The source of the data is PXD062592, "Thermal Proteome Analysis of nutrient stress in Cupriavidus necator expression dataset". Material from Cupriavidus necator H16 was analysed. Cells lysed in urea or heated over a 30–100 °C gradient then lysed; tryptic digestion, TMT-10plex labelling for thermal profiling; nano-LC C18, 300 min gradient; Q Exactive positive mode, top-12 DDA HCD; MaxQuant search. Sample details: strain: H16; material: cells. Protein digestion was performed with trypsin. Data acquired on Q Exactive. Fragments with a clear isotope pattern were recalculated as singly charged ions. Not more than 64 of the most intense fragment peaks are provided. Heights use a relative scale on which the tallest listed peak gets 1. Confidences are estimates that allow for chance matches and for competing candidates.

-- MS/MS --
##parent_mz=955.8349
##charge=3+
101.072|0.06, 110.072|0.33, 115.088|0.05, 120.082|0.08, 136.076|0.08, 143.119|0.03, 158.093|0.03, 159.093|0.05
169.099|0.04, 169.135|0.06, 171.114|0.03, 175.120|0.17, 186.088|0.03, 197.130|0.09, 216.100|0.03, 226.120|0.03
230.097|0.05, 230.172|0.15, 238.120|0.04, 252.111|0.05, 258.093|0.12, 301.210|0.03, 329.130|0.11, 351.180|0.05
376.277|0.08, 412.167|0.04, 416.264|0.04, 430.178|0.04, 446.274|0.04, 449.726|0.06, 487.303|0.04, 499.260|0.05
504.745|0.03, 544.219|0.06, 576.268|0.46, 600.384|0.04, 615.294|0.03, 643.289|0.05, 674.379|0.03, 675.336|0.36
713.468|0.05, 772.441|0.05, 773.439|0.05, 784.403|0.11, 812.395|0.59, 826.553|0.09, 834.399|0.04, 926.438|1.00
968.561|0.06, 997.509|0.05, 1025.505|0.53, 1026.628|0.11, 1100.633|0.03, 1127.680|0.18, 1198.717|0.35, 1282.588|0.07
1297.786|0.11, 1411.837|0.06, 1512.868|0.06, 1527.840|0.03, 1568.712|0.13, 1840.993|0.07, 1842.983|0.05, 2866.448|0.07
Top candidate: (tmt)-AC(cam)DVHNVPC(cam)ATNVATAELLIAGLAR
P(correct): 99%
Other possibilities: -
Calculated monoisotopic mass: 2864.4840 Da
Error: -0.4 ppm
Measured neutral mass: 2864.483 Da
Order not shown by the fragments: C2-D3, P8-C9, A16-E17, G22-A24
Labelled peaks: y1 (175.120), y4 (416.264), y5 (487.303), y6 (600.384), y7 (713.468), y8 (826.553), y10 (1026.628), y11 (1127.680), y12 (1198.717), y13 (1297.786), y14 (1411.837), y15 (1512.868), y18 (1840.993), b1 (301.210), b3 (576.268), b4 (675.336), b5 (812.395), b6 (926.438), b7 (1025.505), b9 (1282.588), b12 (1568.712), b13²⁺ (834.399), y1-NH3 (158.093), b7-NH3²⁺ (504.745), a5 (784.403), a7 (997.509), internal-VA-CO (143.119), internal-VP-CO (169.135), internal-VA (171.114), internal-VP (197.130), internal-TN (216.100), internal-PC(cam)-CO (230.097), internal-HN (252.111), internal-PC(cam) (258.093), internal-PC(cam)A (329.130), internal-VHN (351.180), internal-PC(cam)AT (430.178), internal-PC(cam)ATN (544.219), internal-PC(cam)ATNV (643.289), immonium H (110.072), cleaved tag (230.172)